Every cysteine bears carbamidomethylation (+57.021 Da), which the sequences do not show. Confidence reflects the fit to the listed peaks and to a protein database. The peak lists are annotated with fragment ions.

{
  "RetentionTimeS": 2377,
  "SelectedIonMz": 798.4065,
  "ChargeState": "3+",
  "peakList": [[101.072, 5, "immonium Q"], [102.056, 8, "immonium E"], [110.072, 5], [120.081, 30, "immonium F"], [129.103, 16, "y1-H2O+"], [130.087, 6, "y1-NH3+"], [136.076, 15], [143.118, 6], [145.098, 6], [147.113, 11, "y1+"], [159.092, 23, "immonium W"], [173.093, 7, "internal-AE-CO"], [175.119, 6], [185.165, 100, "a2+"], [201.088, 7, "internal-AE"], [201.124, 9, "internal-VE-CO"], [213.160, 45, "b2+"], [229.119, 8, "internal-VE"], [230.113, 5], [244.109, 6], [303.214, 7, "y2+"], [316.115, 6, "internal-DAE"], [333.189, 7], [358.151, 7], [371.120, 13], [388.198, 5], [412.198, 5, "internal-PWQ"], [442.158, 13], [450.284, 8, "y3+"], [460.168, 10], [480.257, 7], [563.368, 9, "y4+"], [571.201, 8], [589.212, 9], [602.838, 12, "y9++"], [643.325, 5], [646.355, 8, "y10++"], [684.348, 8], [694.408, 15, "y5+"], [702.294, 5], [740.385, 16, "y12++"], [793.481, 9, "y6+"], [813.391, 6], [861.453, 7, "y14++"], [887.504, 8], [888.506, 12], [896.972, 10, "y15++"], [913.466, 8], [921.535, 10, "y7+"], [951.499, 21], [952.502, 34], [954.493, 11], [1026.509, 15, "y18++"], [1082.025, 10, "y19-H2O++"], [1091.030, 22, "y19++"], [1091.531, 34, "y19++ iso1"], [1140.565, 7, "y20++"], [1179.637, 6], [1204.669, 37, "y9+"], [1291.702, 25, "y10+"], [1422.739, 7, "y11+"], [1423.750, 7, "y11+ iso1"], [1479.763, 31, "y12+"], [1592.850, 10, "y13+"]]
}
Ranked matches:
* IVEGSDAEIGMSPWQVMLFRK: 0.99
Modified residues: none | Calculated mass: 2392.1919 Da | Mass error: +2.4 ppm | Intensity explained: 70% | Bond coverage: 17 of 20 | From protein: Prothrombin (F2, P00734) | Observed mass: 2392.198 Da | Stretches of unproven order: G4-D6, P13-W14

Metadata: The sample was sourced from Homo sapiens. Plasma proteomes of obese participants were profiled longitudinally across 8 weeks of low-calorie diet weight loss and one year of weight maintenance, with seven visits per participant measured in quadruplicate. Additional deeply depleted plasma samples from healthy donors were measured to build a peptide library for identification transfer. Experimental condition: material: blood plasma; clinical group: obesity; extract: undepleted plasma digest. The peptides come from proteins digested with trypsin. Fragmentation method: HCD.